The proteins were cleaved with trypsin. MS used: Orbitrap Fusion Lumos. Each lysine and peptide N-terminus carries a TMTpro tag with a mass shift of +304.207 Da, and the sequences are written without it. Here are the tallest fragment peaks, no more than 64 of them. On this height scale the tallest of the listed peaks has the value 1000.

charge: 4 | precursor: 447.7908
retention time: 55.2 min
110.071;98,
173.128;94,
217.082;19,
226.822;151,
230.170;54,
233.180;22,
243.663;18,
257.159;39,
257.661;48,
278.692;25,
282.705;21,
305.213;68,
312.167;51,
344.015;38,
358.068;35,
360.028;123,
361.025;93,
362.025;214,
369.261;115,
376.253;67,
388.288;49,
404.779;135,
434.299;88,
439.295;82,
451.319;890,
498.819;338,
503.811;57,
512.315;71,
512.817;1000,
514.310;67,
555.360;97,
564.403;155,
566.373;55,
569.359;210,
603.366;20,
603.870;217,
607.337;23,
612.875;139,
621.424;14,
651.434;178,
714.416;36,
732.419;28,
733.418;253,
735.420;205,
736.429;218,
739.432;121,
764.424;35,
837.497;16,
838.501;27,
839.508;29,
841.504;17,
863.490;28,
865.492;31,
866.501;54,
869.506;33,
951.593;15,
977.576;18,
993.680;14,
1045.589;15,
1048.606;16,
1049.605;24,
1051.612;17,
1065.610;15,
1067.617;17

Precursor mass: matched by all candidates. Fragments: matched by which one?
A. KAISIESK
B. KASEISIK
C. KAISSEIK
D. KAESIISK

B: KASEISIK.

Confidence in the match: confident, 99%
Ion assignments: 217.08 internal SE; 282.71 y2++; 305.21 cleaved tag; 369.26 b1++; 404.78 b2++; 439.30 b3-H2O++; 451.32 y1+; 503.81 b4-H2O++; 512.82 b4++; 564.40 y2+; 569.36 b5++; 603.87 b6-H2O++; 612.88 b6++; 651.43 y3+